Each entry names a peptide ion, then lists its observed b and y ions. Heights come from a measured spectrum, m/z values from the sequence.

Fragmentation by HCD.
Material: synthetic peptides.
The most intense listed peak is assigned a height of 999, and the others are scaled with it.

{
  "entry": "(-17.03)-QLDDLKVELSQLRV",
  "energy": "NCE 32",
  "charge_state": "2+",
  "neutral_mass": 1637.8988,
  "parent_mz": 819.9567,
  "data": [[225.123,50,"b2+"],[274.187,80,"y2+"],[340.150,20,"b3+"],[387.271,60,"y3+"],[455.177,559,"b4+"],[515.330,60,"y4+"],[536.330,280,"y9++"],[568.261,100,"b5+"],[592.872,569,"y10++"],[602.362,310,"y5+"],[650.385,300,"y11++"],[707.899,180,"y12++"],[715.446,270,"y6+"],[761.417,40,"b13++"],[795.425,170,"b7+"],[844.489,899,"y7+"],[924.467,60,"b8+"],[943.557,999,"y8+"],[1037.551,30,"b9+"],[1071.652,280,"y9+"],[1184.736,30,"y10+"]]
}

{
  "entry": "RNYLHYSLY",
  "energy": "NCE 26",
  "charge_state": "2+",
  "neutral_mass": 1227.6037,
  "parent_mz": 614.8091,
  "data": [[182.081,90,"y1+"],[295.165,120,"y2+"],[342.682,290,"b5++"],[382.197,30,"y3+"],[424.214,320,"b6++"],[434.215,20,"b3+"],[467.730,999,"b7++"],[524.272,410,"b8++"],[545.261,70,"y4+"],[547.299,180,"b4+"],[682.320,70,"y5+"],[684.358,400,"b5+"],[847.421,170,"b6+"],[934.453,90,"b7+"],[1047.537,20,"b8+"]]
}

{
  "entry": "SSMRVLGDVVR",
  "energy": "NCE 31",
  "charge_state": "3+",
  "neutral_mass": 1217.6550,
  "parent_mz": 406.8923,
  "data": [[175.071,120,"b2+"],[175.119,320,"y1+"],[231.610,100,"b4++"],[274.187,190,"y2+"],[373.256,559,"y3+"],[457.283,140,"y8++"],[462.213,360,"b4+"],[488.283,150,"y4+"],[522.803,999,"y9++"],[545.304,899,"y5+"],[561.281,290,"b5+"],[566.319,739,"y10++"],[658.388,180,"y6+"],[674.365,40,"b6+"],[757.457,130,"y7+"],[846.414,80,"b8+"]]
}

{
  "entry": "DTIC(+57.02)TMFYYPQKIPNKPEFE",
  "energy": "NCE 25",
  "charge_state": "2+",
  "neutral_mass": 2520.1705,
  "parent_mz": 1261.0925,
  "data": [[295.129,40,"y2+"],[521.224,529,"y4+"],[591.244,70,"b5+"],[649.319,90,"y5+"],[722.285,60,"b6+"],[860.415,999,"y7+"],[869.353,130,"b7+"],[900.454,60,"y14++"],[965.974,70,"y15++"],[973.499,110,"y8+"],[1000.984,100,"b16++"],[1016.498,60,"y16++"],[1032.417,150,"b8+"],[1096.513,190,"y17++"],[1101.594,70,"y9+"],[1114.032,70,"b18++"],[1187.566,110,"b19++"],[1195.480,160,"b9+"],[1203.579,160,"y19++"],[1326.705,380,"y11+"],[1489.769,60,"y12+"]]
}

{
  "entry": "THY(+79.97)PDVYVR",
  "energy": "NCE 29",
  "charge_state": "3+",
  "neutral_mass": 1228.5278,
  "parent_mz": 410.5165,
  "data": [[175.119,350,"y1+"],[219.129,50,"y3++"],[239.114,300,"b2+"],[274.187,589,"y2+"],[347.615,70,"b5++"],[437.251,999,"y3+"],[482.144,579,"b3+"],[536.319,120,"y4+"],[651.346,60,"y5+"],[694.223,579,"b5+"],[793.292,80,"b6+"]]
}

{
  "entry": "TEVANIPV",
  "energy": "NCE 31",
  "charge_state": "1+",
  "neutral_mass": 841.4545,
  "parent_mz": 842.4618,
  "data": [[215.139,999,"y2+"],[231.098,809,"b2+"],[330.166,899,"b3+"],[401.203,490,"b4+"],[515.246,539,"b5+"],[628.330,829,"b6+"]]
}

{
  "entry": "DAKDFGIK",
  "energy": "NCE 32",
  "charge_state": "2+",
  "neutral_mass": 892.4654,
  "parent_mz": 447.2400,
  "data": [[147.113,759,"y1+"],[187.071,130,"b2+"],[260.197,90,"y2+"],[315.166,100,"b3+"],[317.218,180,"y3+"],[354.208,390,"y6++"],[389.727,679,"y7++"],[430.193,320,"b4+"],[464.287,629,"y4+"],[577.262,50,"b5+"],[579.314,999,"y5+"],[634.283,270,"b6+"],[707.409,549,"y6+"],[747.367,80,"b7+"],[778.446,60,"y7+"]]
}

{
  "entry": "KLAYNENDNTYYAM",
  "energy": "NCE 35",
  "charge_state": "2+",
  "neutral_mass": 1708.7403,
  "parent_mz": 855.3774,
  "data": [[150.058,999,"y1+"],[221.095,780,"y2+"],[242.186,146,"b2+"],[313.223,292,"b3+"],[384.159,158,"y3+"],[474.725,85,"b8++"],[476.287,292,"b4+"],[582.270,621,"b10++"],[590.330,73,"b5+"],[719.372,231,"b6+"],[833.415,85,"b7+"],[877.340,73,"y7+"],[948.442,463,"b8+"],[1062.485,341,"b9+"],[1163.533,670,"b10+"],[1326.596,268,"b11+"]]
}

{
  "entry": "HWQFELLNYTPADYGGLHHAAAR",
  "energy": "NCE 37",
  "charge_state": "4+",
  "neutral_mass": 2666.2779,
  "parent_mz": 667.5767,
  "data": [[175.119,300,"y1+"],[246.156,100,"y2+"],[263.148,60,"y5++"],[317.193,180,"y3+"],[324.146,460,"b2+"],[331.678,140,"y6++"],[364.661,50,"b5++"],[388.230,460,"y4+"],[421.203,60,"b6++"],[445.241,190,"y9++"],[445.890,120,"y13+++"],[452.204,230,"b3+"],[525.289,759,"y5+"],[526.773,579,"y10++"],[584.286,430,"y11++"],[599.273,260,"b4+"],[616.298,60,"b9++"],[619.805,430,"y12++"],[662.348,500,"y6+"],[668.331,999,"y13++"],[718.855,140,"y14++"],[728.315,719,"b5+"],[775.432,100,"y7+"],[832.454,260,"y8+"],[841.399,929,"b6+"],[889.475,639,"y9+"],[954.483,380,"b7+"],[1052.538,360,"y10+"],[1068.526,390,"b8+"],[1167.565,250,"y11+"],[1231.589,50,"b9+"],[1238.603,130,"y12+"],[1335.655,160,"y13+"]]
}

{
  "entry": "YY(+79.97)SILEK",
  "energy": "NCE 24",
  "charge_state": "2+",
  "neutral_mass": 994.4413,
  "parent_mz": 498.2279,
  "data": [[147.113,509,"y1+"],[276.155,310,"y2+"],[389.239,310,"y3+"],[407.100,619,"b2+"],[494.132,240,"b3+"],[502.324,100,"y4+"],[589.356,999,"y5+"],[607.216,300,"b4+"],[720.300,150,"b5+"],[832.385,759,"y6+"],[849.343,80,"b6+"]]
}

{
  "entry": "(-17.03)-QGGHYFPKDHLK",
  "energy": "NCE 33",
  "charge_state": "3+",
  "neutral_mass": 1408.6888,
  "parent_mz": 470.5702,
  "data": [[147.113,639,"y1+"],[169.061,60,"b2+"],[199.132,30,"y3++"],[256.645,20,"y4++"],[260.197,250,"y2+"],[363.141,999,"b4+"],[369.219,290,"y6++"],[397.256,260,"y3+"],[442.753,80,"y7++"],[507.227,110,"b9++"],[512.283,360,"y4+"],[524.285,80,"y8++"],[526.204,999,"b5+"],[575.757,569,"b10++"],[592.814,30,"y9++"],[632.299,280,"b11++"],[640.378,240,"y5+"],[673.273,859,"b6+"],[737.430,260,"y6+"],[770.326,30,"b7+"],[884.499,20,"y7+"],[898.421,40,"b8+"],[1013.448,40,"b9+"]]
}

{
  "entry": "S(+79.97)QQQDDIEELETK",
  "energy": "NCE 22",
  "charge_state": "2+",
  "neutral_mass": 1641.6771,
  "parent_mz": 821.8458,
  "data": [[147.113,90,"y1+"],[248.160,440,"y2+"],[296.064,170,"b2+"],[377.203,509,"y3+"],[424.123,220,"b3+"],[490.287,330,"y4+"],[552.181,210,"b4+"],[619.330,330,"y5+"],[667.208,80,"b5+"],[674.317,899,"y11++"],[738.347,20,"y12++"],[748.372,589,"y6+"],[861.456,200,"y7+"],[895.319,60,"b7+"],[976.483,330,"y8+"],[1024.362,50,"b8+"],[1091.510,729,"y9+"],[1153.405,60,"b9+"],[1219.569,999,"y10+"],[1266.489,50,"b10+"],[1347.627,220,"y11+"],[1395.531,70,"b11+"]]
}